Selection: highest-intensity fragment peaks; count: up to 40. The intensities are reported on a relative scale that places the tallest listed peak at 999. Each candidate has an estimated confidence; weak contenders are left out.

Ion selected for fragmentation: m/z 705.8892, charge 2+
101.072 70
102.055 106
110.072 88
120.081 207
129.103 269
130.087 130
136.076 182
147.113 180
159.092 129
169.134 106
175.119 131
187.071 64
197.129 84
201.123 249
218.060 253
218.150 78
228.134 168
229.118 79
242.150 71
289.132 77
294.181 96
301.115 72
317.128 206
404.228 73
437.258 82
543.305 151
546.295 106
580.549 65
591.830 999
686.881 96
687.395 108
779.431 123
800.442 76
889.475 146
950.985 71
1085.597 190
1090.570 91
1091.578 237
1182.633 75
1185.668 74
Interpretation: DLPPVSGS(+27.99)IIWAK (toss-up, 45%) / DLPPVS(+27.99)GSIIWAK (toss-up, 45%)
These differ only in where the modification sits.
Annotated peaks, taking the likeliest candidate: 147.113 is y1; 218.150 is y2; 404.228 is y3; 889.475 is y8; 1085.597 is y10; 543.305 is y10++; 1182.633 is y11; 591.830 is y11++; 229.118 is b2; 129.103 is y1-H2O; 130.087 is y1-NH3; 201.123 is a2; 169.134 is int(PV-CO); 197.129 is int(PV); 294.181 is int(PPV); 159.092 is imm. W

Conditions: The study covers Homo sapiens and Mus musculus. The study maps the composition of the excitatory synapse by proteomics of postsynaptic density (PSD) preparations from human iPSC-derived induced neurons and third-trimester fetal human cortex. It also maps the interactors of the neurodevelopmental disorder proteins CUL3 and DDX3X by immunoprecipitation from adult mouse cortex, with IgG as control. Conditions of this sample: strain: hiPSC-derived induced neurons; material: induced neurons; time: 3 weeks; extract: postsynaptic density fraction. The protein sample was treated with trypsin for digestion. Instrument used: Q Exactive. Fragmentation used: HCD.